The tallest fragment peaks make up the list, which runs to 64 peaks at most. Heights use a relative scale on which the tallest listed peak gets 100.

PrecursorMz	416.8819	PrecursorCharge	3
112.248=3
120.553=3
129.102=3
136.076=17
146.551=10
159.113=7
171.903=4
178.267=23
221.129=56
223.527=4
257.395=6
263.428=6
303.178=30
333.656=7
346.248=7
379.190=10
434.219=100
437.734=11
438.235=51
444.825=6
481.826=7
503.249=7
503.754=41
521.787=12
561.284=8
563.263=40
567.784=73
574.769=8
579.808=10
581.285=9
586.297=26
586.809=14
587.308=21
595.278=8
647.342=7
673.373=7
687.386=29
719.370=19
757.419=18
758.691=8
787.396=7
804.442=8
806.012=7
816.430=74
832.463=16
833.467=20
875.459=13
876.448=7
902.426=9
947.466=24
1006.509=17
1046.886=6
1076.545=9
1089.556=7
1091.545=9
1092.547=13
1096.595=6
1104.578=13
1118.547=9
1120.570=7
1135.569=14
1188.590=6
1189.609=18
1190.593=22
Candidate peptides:
#1 ERMERRMQL: almost certain
Modified residues: none
Molecular formula: C49H89N19O15S2
Calculated monoisotopic mass: 1247.6227 Da
Error: +0.9 ppm
Matched intensity: 49%
Bonds covered: 7 of 8
Protein match: Male-specific lethal 1 homolog (MSL1, Q68DK7)
Residues: 262-270
Measured neutral mass: 1247.624 Da
Peak labels:
  434.219 c3
  816.430 z6
  567.784 c8 2+
  438.235 c6 2+
  503.754 c7 2+
  563.263 c4
  303.178 c2
  687.386 z5
  947.466 z7
  719.370 c5
  1006.509 c7
  875.459 c6
  1104.578 z8+H

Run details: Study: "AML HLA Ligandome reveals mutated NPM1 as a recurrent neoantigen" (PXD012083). The sample analysed here came from Homo sapiens. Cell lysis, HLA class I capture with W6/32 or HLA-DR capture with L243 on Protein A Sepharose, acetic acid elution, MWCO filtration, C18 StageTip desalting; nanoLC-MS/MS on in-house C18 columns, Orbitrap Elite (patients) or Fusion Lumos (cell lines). Sample conditions: clinical group: acute myeloid leukemia; extract: HLA-bound peptides (immunoprecipitation). The workflow contained no protease digestion step. The peptide ions were fragmented by EThcD.